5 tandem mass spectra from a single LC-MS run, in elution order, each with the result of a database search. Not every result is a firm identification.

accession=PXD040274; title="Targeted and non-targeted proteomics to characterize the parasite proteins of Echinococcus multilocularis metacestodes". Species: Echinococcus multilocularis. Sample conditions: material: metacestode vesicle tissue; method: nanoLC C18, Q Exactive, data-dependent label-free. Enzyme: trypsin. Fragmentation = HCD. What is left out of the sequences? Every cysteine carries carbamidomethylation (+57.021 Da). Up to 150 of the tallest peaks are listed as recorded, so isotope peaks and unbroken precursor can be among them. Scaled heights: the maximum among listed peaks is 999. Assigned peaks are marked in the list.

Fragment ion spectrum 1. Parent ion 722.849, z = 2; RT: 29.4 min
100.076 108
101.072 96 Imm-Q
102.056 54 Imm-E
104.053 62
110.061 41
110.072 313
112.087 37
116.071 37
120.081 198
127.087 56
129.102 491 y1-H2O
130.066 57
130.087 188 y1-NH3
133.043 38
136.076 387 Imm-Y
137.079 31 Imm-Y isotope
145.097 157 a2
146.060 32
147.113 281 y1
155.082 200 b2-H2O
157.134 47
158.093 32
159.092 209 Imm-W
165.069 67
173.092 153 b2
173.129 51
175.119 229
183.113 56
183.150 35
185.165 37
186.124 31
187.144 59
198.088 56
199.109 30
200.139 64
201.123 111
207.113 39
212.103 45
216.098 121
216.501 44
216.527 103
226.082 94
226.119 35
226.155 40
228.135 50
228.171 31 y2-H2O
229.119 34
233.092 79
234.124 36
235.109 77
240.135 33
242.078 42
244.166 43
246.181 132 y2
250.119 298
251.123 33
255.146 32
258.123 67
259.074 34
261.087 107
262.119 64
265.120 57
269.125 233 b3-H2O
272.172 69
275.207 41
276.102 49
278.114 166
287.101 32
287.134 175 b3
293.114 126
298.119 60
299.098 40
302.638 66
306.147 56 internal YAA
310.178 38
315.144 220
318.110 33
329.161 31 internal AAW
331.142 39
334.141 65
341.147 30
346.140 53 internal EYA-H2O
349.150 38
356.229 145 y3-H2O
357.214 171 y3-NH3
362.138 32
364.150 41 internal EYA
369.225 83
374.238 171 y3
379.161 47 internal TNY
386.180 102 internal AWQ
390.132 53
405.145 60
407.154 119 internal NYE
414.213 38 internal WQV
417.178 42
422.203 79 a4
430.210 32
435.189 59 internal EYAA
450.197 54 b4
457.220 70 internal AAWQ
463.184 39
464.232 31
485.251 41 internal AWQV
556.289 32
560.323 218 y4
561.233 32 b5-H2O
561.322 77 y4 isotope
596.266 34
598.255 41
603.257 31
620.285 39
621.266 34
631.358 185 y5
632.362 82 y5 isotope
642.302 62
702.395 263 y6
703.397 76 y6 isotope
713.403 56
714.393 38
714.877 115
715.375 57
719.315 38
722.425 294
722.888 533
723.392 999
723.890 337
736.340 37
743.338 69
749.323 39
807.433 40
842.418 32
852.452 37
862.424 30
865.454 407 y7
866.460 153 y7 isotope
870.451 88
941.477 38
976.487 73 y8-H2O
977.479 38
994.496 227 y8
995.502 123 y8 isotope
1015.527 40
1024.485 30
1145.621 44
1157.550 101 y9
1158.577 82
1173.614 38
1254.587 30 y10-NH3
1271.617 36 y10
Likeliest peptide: ATNYEYAAWQVK with an M+1 precursor
Match confidence: 99%
Also possible: none close

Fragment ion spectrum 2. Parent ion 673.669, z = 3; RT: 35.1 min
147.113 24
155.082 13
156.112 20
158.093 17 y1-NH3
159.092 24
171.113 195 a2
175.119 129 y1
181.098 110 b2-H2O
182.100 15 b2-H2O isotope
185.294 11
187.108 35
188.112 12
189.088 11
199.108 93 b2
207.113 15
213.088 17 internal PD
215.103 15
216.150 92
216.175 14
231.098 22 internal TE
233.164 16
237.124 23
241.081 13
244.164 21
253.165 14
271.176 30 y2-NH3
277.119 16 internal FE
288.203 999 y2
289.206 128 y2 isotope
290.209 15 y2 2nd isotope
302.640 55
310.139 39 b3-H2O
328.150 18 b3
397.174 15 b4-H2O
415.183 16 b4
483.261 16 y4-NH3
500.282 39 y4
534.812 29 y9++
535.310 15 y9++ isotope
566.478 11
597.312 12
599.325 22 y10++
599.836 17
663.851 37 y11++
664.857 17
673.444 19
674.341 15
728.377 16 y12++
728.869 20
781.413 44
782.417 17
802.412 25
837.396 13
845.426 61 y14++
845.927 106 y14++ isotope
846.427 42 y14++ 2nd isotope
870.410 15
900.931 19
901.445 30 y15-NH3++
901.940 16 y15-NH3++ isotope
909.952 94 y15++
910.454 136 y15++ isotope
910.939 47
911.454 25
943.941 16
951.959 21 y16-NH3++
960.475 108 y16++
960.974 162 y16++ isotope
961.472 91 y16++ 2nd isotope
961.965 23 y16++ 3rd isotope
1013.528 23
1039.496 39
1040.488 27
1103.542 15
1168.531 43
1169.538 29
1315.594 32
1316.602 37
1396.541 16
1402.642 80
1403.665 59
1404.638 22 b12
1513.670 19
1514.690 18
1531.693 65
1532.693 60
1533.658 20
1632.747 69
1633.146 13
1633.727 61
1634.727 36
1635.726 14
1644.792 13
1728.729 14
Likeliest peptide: PTESFEEEGLERIPDLR with an M+2 precursor
Match confidence: 99%
Also possible: none close

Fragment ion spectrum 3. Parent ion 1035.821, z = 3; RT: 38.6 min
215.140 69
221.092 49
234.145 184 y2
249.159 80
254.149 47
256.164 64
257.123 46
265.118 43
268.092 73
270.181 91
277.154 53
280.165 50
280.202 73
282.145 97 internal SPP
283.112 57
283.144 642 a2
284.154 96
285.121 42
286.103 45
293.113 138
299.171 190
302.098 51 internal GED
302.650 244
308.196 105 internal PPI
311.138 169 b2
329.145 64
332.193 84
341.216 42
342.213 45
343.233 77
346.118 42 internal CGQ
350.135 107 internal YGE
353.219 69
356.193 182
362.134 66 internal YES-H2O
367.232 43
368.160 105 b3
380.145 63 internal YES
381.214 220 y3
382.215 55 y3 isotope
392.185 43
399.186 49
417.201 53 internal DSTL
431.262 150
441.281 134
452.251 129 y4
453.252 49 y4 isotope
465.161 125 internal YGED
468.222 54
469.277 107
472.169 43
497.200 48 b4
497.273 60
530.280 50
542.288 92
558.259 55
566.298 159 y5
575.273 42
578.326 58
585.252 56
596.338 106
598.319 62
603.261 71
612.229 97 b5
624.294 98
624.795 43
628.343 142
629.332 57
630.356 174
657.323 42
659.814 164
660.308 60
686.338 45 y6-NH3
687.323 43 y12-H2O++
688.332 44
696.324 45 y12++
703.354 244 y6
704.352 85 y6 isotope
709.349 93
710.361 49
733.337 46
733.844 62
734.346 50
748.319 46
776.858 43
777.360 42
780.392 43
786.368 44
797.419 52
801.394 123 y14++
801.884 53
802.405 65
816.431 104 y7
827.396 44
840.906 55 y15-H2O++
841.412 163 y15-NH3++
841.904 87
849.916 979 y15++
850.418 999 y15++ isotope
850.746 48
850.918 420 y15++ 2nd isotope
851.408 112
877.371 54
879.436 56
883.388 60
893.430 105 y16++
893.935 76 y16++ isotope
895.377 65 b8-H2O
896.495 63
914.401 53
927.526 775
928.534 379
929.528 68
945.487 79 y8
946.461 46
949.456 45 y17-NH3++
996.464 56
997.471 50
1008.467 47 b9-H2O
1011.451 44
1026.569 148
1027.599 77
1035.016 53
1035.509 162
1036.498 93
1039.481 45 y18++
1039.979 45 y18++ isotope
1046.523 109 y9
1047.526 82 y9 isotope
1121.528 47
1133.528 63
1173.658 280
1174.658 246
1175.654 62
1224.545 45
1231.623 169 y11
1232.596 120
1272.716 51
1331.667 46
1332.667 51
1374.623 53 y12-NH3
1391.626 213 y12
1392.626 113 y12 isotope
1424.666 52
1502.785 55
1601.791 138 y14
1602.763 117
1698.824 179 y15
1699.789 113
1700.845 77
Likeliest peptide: FYGEDSTLIYESPPICGQTEIHNAFSK with an M+2 precursor
Match confidence: 99%
Also possible: none close

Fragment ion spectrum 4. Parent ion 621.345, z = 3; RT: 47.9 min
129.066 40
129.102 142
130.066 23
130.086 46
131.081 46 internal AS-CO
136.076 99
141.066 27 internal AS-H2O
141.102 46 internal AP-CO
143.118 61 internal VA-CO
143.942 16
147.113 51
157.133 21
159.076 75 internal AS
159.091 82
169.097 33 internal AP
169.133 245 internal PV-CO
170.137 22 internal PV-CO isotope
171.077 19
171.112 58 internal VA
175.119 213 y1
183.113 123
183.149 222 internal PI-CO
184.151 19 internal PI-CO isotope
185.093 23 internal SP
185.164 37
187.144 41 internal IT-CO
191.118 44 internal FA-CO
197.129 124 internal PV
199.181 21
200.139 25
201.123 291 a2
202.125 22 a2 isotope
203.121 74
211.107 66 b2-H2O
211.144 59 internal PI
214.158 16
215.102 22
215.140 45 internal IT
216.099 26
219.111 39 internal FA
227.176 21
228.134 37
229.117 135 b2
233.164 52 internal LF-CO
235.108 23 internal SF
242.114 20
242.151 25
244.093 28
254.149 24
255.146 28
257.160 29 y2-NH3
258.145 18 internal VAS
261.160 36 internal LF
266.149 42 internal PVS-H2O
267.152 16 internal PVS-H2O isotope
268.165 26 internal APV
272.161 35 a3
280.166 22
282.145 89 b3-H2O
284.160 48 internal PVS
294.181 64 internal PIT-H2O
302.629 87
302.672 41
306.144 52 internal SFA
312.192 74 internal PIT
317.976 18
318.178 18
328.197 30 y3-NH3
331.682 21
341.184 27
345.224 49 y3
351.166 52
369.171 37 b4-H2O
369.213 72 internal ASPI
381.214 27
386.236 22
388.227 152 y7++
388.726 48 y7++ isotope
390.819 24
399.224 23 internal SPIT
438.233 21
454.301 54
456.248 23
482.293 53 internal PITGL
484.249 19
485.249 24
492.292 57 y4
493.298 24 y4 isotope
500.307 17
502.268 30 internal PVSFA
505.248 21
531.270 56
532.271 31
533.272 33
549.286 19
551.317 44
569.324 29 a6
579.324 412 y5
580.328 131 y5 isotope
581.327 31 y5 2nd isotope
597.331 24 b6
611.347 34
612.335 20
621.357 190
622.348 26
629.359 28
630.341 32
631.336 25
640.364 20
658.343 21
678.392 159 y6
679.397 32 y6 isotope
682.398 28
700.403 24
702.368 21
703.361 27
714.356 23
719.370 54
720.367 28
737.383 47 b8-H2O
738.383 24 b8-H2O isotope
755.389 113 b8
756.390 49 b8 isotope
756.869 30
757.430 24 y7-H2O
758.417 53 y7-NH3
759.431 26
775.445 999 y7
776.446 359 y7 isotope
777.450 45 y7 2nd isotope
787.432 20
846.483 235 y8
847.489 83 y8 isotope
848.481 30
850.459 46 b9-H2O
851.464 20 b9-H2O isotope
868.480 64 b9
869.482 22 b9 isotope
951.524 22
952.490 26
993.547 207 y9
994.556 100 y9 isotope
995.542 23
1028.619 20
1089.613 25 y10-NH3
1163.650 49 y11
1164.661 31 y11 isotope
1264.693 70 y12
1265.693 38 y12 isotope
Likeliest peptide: EVASPITGLFAPVSFAVR with an M+1 precursor
Match confidence: 99%
Also possible: none close

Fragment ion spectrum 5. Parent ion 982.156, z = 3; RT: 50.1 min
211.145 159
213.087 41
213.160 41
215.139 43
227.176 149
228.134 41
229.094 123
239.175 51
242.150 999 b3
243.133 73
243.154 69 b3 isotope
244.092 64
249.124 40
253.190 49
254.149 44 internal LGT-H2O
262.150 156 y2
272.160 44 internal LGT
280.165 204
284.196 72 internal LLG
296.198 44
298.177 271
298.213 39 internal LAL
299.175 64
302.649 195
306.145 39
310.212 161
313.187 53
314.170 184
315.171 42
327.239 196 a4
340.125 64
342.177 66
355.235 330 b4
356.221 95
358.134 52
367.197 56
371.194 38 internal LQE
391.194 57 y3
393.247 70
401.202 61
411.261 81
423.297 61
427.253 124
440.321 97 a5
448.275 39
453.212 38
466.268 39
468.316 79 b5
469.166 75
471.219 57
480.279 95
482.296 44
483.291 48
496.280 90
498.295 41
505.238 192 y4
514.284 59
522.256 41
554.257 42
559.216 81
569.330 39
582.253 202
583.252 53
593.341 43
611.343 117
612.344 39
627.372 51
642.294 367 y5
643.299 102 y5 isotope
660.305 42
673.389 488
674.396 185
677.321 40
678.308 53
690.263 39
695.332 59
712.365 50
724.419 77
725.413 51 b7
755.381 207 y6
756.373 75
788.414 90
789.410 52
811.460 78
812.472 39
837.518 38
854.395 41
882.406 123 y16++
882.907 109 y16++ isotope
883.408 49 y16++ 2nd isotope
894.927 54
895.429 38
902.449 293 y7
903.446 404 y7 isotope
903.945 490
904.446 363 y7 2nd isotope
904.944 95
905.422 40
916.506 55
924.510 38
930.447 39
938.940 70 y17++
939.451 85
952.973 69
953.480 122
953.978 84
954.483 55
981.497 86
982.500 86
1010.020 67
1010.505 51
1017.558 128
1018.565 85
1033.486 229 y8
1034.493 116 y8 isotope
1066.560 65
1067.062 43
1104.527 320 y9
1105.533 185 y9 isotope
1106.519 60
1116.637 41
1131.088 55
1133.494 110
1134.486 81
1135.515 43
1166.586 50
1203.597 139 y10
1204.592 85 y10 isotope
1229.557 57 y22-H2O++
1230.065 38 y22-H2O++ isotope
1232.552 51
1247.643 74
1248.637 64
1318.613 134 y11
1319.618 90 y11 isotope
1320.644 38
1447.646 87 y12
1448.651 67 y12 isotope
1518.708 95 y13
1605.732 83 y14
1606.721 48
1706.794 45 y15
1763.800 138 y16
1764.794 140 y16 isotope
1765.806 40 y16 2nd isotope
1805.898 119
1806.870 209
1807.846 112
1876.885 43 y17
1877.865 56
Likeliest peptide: GLALLQEN(deam)NLLGTSAEDVAMFLHNESR with an M+1 precursor
Match confidence: 45%
Also possible: GLALLQENN(deam)LLGTSAEDVAMFLHNESR with an M+1 precursor (40%); something unlisted (15%)